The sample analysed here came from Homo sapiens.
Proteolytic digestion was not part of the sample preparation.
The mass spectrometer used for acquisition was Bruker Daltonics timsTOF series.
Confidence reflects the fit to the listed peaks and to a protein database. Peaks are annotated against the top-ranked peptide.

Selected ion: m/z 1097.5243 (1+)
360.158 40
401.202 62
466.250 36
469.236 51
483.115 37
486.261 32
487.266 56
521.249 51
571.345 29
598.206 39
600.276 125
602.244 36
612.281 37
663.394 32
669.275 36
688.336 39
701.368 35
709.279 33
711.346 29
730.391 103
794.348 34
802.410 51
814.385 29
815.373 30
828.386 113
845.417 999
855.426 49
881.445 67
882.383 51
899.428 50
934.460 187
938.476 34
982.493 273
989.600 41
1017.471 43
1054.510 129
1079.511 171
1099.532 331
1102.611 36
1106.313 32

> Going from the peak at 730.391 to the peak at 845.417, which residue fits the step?
They sit 115.026 apart, and that matches aspartate (D) (residue mass 115.027).

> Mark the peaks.
y5	612.281
y7 +IR	881.445
y8 +T	982.493
b4	486.261
b6 +MI	730.391
b7 +D	845.417
b4-NH3	469.236
b5-NH3	600.276
b7-NH3	828.386
b8-NH3	899.428
parent-H2O	1079.511
int. MID	360.158

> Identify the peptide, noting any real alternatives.
DTIRMIDAY
Conf.: 0.99

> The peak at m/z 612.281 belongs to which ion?
The ion y5 gives the peak at m/z 612.281; it corresponds to the last 5 residues (MIDAY), charge 1+.